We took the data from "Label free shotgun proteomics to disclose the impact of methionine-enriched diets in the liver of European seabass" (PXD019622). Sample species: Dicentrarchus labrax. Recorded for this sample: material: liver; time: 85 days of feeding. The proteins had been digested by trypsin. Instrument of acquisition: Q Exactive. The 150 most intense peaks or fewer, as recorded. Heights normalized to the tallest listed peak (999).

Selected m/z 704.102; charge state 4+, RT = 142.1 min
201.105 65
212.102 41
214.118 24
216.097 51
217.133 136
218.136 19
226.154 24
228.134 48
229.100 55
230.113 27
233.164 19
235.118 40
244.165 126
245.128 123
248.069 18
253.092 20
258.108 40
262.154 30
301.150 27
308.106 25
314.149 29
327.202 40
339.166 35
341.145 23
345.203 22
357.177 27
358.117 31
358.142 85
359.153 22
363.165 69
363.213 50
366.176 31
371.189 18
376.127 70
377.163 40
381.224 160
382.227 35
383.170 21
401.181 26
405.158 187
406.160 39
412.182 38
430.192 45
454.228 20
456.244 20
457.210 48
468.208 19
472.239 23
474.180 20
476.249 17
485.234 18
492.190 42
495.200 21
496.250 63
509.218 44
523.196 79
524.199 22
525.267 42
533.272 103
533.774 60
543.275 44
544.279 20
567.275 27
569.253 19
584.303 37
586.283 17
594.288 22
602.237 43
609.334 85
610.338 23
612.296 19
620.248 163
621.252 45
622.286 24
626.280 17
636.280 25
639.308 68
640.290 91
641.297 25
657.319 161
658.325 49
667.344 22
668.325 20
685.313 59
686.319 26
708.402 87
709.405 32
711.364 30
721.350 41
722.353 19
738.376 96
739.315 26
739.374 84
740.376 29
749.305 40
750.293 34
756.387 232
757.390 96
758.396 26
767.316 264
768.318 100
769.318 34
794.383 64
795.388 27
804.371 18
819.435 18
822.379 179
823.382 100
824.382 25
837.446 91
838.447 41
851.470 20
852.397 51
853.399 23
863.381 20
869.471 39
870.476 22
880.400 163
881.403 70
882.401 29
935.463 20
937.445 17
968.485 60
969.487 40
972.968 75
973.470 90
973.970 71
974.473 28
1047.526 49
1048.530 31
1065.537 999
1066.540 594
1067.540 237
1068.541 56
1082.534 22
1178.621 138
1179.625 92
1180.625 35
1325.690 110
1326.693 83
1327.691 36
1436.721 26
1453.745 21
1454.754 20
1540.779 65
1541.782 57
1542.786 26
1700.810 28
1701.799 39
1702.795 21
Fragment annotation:
ion	m/z
y2	244.165
y3	381.224
y4	496.250
y5	609.334
y6	708.402
y7	837.446
y8	968.485
y9	1065.537
y9++	533.272
y10	1178.621
y11	1325.690
y12	1453.745
y13	1540.779
y14	1700.810
y16++	972.968
b3	230.113
b4	301.150
b5	430.192
b6	543.275
b7	657.319
b8	756.387
b9	869.471
y2-H2O	226.154
y3-H2O	363.213
y7-H2O	819.435
y9-H2O	1047.526
y12-NH3	1436.721
b3-H2O	212.102
b5-H2O	412.182
b6-H2O	525.267
b7-H2O	639.308
b7-NH3	640.290
b8-H2O	738.376
internal-PM-CO	201.105
internal-NV	214.118
internal-SQ	216.097
internal-PF-CO	217.133
internal-LN	228.134
internal-PM	229.100
internal-HP	235.118
internal-PF	245.128
internal-C(cam)S	248.069
internal-DH	253.092
internal-GAE	258.108
internal-FC(cam)	308.106
internal-LNV	327.202
internal-ELN-H2O	339.166
internal-ELN	357.177
internal-C(cam)SQ-H2O	358.117
internal-PME	358.142
internal-TGAE	359.153
internal-SQF	363.165
internal-IDH	366.176
internal-GAEL	371.189
internal-C(cam)SQ	376.127
internal-PFC(cam)	405.158
internal-ELNV	456.244
internal-PMEV	457.210
internal-SQFI	476.249
internal-PFC(cam)S	492.190
internal-FC(cam)SQ	523.196
internal-PFC(cam)SQ	620.248
internal-PFC(cam)SQF	767.316
internal-PF-CO iso1	218.136
y3 iso1	382.227
internal-PFC(cam) iso1	406.160
internal-FC(cam)SQ iso1	524.199
y9++ iso1	533.774
b6 iso1	544.279
y5 iso1	610.338
internal-PFC(cam)SQ iso1	621.252
b7-NH3 iso1	641.297
b7 iso1	658.325
y6 iso1	709.405
b8-H2O iso1	739.374
b8-H2O iso2	740.376
b8 iso1	757.390
b8 iso2	758.396
internal-PFC(cam)SQF iso1	768.318
internal-PFC(cam)SQF iso2	769.318
y7 iso1	838.447
b9 iso1	870.476
y8 iso1	969.487
y16++ iso1	973.470
y16++ iso2	973.970
y16++ iso3	974.473
y9-H2O iso1	1048.530
y9 iso1	1066.540
y9 iso2	1067.540
y9 iso3	1068.541
y10 iso1	1179.625
y10 iso2	1180.625
y11 iso1	1326.693
y11 iso2	1327.691
y12 iso1	1454.754
y13 iso1	1541.782
y13 iso2	1542.786
y14 iso1	1701.799
y14 iso2	1702.795
Top candidate: ATGAELNVLPFC(cam)SQFIPMEVIDHPK (very likely)
Modified residues: carbamidomethylation on C12
Formula: C127H197N31O37S2
Matched intensity: 81%
Species: Dicentrarchus labrax
Precursor neutral mass: 2812.379 Da
Order not shown by the fragments: A1-G3, P10-F11, P24-K25